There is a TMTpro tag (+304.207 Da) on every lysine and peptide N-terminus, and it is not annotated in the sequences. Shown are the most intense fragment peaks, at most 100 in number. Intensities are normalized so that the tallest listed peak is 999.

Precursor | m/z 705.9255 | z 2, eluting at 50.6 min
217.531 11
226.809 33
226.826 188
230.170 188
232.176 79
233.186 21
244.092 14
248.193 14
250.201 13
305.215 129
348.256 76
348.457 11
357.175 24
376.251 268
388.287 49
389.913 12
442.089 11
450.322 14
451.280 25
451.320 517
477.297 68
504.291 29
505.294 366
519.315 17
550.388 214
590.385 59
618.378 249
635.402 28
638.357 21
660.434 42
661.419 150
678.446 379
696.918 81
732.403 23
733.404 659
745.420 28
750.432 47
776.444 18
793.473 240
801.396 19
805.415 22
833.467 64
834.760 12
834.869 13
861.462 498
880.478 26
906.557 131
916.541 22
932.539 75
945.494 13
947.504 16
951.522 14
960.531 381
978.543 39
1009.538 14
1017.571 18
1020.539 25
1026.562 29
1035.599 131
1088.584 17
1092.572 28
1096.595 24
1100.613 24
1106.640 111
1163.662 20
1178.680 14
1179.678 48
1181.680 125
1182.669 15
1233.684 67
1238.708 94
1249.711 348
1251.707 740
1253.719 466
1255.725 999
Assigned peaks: 244.092 [int(DQ)], 305.215 [cleaved tag], 348.256 [a1], 357.175 [int(IDQ)], 376.251 [b1], 451.320 [y1], 477.297 [a2], 505.294 [b2], 550.388 [y2], 590.385 [a3], 618.378 [b3], 660.434 [y3-H2O], 661.419 [y3-NH3], 678.446 [y3], 696.918 [precursor-H2O++], 733.404 [b4], 776.444 [y4-NH3], 793.473 [y4], 833.467 [a5], 861.462 [b5], 906.557 [y5], 932.539 [a6], 960.531 [b6], 1035.599 [y6]
ID: AEIDQVK
Estimated confidence: firm
Mods: only the fixed ones
Error: -0.8 ppm
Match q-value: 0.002
Observed mass: 1409.836 Da
Stretches of unproven order: none

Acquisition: Digest: trypsin. The spectra were recorded on Orbitrap Fusion Lumos.